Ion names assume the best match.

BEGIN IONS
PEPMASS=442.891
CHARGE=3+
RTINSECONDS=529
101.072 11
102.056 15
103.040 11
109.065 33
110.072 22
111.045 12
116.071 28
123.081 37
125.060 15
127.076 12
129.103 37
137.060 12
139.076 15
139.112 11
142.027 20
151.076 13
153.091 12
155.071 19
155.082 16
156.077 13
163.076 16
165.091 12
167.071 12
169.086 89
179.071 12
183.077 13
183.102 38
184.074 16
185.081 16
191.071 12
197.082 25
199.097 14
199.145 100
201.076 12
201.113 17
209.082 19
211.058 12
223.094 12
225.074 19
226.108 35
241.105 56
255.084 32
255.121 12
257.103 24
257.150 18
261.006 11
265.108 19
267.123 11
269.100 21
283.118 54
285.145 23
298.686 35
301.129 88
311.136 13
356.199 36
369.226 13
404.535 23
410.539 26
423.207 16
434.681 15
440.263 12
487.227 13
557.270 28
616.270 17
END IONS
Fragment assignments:
116.071 y1 +P
369.226 y3 +PR
440.263 y4 +A
298.686 y5²⁺ +R
356.199 y6²⁺ +D
557.270 y10²⁺
487.227 b5
616.270 b6 +E
127.076 b3-H2O²⁺
102.056 immonium E
Top candidate: GRGSEEDRAPRP
Conf.: 90%
Elemental formula: C52H87N21O20
Calculated mass: 1325.6436 Da
Bonds covered: 7 of 11
Protein: Secretogranin-1 (Chgb, P16014)
Taxon: Mus musculus

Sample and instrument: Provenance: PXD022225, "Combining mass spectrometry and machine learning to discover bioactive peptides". Sample origin: Mus musculus. Peptidome map of seven metabolically active mouse tissues (liver, muscle, ileum, brain, pancreas, epididymal and subcutaneous fat) from four diabetes-research mouse groups: leptin receptor-deficient db/db versus db/+ on C57BL/KS, and C57BL/6J on low-fat versus high-fat diet, with 12 animals per group. The data were used to train a machine learning model that ranks candidate bioactive peptides, some of which were then tested for function. Sample conditions: material: brain; strain: C57BL/KS; genotype: Lepr db/+; health: lean control; time: age 15 weeks. The peptides were analyzed without enzymatic digestion. The spectra were recorded with HCD fragmentation.